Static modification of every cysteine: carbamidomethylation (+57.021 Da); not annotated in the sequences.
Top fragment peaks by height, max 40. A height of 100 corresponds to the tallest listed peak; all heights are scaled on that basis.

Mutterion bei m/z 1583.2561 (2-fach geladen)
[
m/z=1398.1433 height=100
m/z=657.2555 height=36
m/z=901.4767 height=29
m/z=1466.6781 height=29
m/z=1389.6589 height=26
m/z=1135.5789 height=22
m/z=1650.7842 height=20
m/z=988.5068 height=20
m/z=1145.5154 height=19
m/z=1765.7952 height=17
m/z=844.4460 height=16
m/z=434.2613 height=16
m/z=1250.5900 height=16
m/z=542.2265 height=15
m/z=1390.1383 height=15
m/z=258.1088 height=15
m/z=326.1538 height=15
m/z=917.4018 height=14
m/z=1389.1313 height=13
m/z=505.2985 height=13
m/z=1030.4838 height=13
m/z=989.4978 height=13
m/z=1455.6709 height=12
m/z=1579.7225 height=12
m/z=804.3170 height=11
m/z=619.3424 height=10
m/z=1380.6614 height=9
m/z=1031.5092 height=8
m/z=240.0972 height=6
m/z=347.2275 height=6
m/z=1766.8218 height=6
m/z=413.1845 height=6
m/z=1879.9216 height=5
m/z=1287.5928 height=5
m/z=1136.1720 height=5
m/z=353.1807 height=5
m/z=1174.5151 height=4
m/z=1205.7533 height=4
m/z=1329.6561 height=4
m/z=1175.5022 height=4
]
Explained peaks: y3 +SLK at 347.2275, y4 +S at 434.2613, y5 +A at 505.2985, y6 +N at 619.3424, y8 +PQ at 844.4460, y9 +G at 901.4767, y10 +S at 988.5068, y11 +F at 1135.5789, y12 +D at 1250.5900, y14 +SE at 1466.6781, y16 +AL at 1650.7842, y17 +D at 1765.7952, y26(2+) at 1398.1433, b2 +EQ at 258.1088, b10 at 1174.5151, b11 +L at 1287.5928, y26-H2O(2+) at 1389.1313, y26-NH3(2+) at 1389.6589, b2-H2O at 240.0972, b3-H2O at 353.1807, int(PPM) at 326.1538, int(PPMS) at 413.1845, int(PPMSE) at 542.2265, int(PPMSED) at 657.2555
Possible sequences: {"EQLPPMSEDFLLDALSEDFSGPQNASSLK": "99%"}
Elemental formula: C138H213N33O50S
Protein: Calpastatin (CAST, P20810)
Order not fixed by the main ion series: E1-Q2, P4-F10, A14-L15, S16-E17, P22-Q23, S27-K29

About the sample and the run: Sample species: Homo sapiens. Digested with trypsin. Frag. method: HCD.